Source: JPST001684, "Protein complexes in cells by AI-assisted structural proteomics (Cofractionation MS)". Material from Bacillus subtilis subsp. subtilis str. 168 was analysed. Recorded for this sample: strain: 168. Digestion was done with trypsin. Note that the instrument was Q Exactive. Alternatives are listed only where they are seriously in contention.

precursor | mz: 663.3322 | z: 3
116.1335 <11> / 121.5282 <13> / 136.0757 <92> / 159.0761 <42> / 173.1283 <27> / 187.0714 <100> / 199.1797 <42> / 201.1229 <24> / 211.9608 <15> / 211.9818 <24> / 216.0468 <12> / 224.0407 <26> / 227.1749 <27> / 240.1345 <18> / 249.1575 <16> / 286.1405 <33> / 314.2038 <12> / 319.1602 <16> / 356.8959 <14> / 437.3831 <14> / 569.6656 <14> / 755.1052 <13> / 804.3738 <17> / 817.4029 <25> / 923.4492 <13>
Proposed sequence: DAVISLLADTNADQIEGDK
Assignment confidence: toss-up
Peak annotations:
a(2) 159.0761
b(2) 187.0714
b(3) 286.1405
y(3) 319.1602
y(7) 804.3738